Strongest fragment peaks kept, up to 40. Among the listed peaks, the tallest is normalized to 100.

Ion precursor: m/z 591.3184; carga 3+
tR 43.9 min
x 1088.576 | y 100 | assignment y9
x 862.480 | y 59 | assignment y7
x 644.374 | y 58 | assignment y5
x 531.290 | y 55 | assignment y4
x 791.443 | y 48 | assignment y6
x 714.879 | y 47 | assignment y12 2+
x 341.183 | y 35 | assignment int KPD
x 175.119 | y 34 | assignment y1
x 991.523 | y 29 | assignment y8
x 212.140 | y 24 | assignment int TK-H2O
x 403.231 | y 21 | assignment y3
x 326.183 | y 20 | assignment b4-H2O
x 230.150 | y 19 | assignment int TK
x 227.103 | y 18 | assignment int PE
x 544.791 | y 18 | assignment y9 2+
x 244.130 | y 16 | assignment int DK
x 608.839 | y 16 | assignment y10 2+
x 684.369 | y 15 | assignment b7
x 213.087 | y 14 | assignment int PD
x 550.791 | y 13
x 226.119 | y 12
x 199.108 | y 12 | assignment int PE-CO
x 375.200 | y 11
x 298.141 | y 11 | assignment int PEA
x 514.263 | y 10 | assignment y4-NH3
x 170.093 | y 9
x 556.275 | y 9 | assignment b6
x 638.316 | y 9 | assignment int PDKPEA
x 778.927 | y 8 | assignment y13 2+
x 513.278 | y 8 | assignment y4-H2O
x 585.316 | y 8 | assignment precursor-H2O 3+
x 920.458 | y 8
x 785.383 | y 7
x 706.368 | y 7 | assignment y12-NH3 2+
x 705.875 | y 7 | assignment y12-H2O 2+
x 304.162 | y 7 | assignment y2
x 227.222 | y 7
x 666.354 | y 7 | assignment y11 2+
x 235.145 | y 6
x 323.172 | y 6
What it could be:
1. GGTKPDKPEAFLQVER [0.99]
Monoisotopic mass: 1770.9264 Da
Error: +3.9 ppm
Matched intensity: 90%
Observed mass: 1770.933 Da

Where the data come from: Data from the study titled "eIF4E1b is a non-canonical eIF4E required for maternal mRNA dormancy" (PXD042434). Sample: Danio rerio. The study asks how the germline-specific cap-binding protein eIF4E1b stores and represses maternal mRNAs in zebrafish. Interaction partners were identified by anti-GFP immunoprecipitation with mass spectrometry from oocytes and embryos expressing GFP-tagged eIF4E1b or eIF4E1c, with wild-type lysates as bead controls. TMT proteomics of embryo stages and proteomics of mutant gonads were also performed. Cleaved with trypsin. Fragmentation technique: HCD.